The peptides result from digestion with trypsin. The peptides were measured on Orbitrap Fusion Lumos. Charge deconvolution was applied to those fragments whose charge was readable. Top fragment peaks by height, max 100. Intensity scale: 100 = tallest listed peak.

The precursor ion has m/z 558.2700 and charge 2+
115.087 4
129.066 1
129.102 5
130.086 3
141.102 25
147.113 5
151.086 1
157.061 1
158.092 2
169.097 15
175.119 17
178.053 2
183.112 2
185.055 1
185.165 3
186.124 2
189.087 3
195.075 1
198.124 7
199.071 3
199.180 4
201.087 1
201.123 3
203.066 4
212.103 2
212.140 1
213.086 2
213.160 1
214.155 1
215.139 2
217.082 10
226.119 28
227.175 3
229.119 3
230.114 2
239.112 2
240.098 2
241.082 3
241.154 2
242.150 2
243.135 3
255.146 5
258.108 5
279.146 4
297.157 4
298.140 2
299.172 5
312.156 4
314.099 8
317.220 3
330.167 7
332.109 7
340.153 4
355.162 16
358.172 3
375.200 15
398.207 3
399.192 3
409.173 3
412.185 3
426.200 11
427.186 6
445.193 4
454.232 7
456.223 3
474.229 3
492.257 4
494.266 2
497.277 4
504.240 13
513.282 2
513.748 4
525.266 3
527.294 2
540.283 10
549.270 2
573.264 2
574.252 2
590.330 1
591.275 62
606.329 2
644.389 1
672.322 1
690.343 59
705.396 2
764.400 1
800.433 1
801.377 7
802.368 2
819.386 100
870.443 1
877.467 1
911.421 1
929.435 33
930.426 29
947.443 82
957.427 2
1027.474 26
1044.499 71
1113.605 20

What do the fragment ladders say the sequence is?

The precursor has m/z 558.2700 and charge 2+, which gives a neutral mass of 1114.525 Da.

Take water plus a proton (19.018) as the start and read the y series from the C-terminus:
y1 175.119: +156.101 = R
y3 375.200: +200.081 = possibly A + E (order not shown)
y4 504.240: +129.040 = E
y5 591.275: +87.035 = S
y6 690.343: +99.068 = V
y7 819.386: +129.043 = E
y8 947.443: +128.057 = Q
y9 1044.499: +97.056 = P
Delta mass, final y ion to intact peptide (MH+): 71.03 = A

b series, reading in from the N-terminus, initial value a proton (1.007):
b2 169.097: +168.090 = possibly A + P (order not shown)
b3 297.157: +128.060 = Q
b4 426.200: +129.043 = E
b5 525.266: +99.066 = V

Sequence with mass gaps: APQEVSE{200.081}R.

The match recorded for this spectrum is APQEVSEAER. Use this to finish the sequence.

200.081 Da is AE, whose residues add up to 200.080.
Its calculated mass is 1114.525 Da, and the precursor gives 1114.525.

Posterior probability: 99%
Peak assignments: [(819.386, "y7"), (947.443, "y8"), (1044.499, "y9"), (591.275, "y5"), (690.343, "y6"), (929.435, "y8-H2O"), (930.426, "y8-NH3"), (226.119, "int PQ"), (1027.474, "y9-NH3"), (141.102, "a2"), (175.119, "y1"), (355.162, "int PQE"), (169.097, "b2"), (375.200, "y3"), (504.240, "y4"), (426.200, "b4"), (217.082, "int SE"), (198.124, "int PQ-CO"), (801.377, "y7-H2O"), (454.232, "int PQEV"), (258.108, "int QE"), (445.193, "int EVSE"), (513.748, "y9-H2O 2+"), (279.146, "b3-H2O"), (297.157, "b3"), (497.277, "a5"), (409.173, "b4-NH3"), (189.087, "int SE-CO"), (474.229, "y8 2+"), (199.071, "int SE-H2O"), (358.172, "y3-NH3"), (201.123, "int EV-CO"), (229.119, "int EV"), (398.207, "a4"), (525.266, "b5"), (240.098, "int QE-H2O"), (574.252, "y5-NH3"), (158.092, "y1-NH3"), (230.114, "int QE-CO"), (573.264, "y5-H2O"), (802.368, "y7-NH3"), (549.270, "precursor-H2O 2+"), (201.087, "int EA"), (151.086, "b2-H2O")]